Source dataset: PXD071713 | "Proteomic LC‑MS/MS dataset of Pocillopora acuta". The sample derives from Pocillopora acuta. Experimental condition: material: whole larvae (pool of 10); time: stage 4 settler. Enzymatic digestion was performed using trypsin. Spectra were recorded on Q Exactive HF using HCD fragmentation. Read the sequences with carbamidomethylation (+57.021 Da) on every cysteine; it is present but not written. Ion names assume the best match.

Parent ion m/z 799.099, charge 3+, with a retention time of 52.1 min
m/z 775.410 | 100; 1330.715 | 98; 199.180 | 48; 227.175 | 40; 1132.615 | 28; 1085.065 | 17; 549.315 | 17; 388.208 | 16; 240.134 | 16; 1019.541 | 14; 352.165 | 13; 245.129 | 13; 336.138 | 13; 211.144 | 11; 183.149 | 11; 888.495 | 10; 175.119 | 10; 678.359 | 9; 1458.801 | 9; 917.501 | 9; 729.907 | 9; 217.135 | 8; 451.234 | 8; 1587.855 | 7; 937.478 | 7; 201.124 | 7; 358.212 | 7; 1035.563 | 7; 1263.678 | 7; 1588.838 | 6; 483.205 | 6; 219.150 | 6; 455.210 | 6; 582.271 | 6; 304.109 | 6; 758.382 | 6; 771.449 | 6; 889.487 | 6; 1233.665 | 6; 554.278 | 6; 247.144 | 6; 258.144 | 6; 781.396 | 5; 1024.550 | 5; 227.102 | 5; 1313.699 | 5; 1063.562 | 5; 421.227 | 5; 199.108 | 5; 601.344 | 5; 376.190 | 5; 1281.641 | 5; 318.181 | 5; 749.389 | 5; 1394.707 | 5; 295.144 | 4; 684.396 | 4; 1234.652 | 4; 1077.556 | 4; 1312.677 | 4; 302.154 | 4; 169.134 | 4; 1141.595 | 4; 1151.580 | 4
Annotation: 175.12 -> y1 +R, 549.32 -> y4 +FLN, 678.36 -> y5 +E, 775.41 -> y6 +P, 388.21 -> y6++, 888.50 -> y7 +I, 1035.56 -> y8 +F, 1132.62 -> y9 +P, 1233.67 -> y10 +T, 1330.72 -> y11 +P, 1458.80 -> y12 +K, 729.91 -> y12++, 1587.86 -> y13 +E, 917.50 -> y15++ +FV, 1019.54 -> y17++ +GF, 1085.07 -> y18++ +M, 1141.60 -> y19++ +L, 227.18 -> b2 +IL, 358.21 -> b3 +M, 937.48 -> b8, 1263.68 -> b11 +KPT, 758.38 -> y6-NH3, 1313.70 -> y11-NH3, 199.18 -> a2, 183.15 -> int IP-CO, 199.11 -> int PT, 211.14 -> int IP, 217.14 -> int PF-CO, 219.15 -> int FV-CO, 227.10 -> int PE, 240.13 -> int EK-H2O, 245.13 -> int PF, 247.14 -> int FV, 258.14 -> int EK, 295.14 -> int FF, 302.15 -> int LMG, 336.14 -> int MGF, 352.17 -> int GFF, 376.19 -> int FVE, 451.23 -> int GFFV, 483.21 -> int MGFF
Suggested sequence: ILMGFFVEKPTPFIPEFLNR
Reliability: 99%
Alternative assignments: none found
Modified residues: none; Chemical formula: C117H175N25O27S; Calculated mass: 2394.2810 Da; Matched intensity: 84%; Cleavages seen: 15 of 19; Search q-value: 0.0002; Order not fixed by the main ion series: G4-F5, F6-V7, F17-N19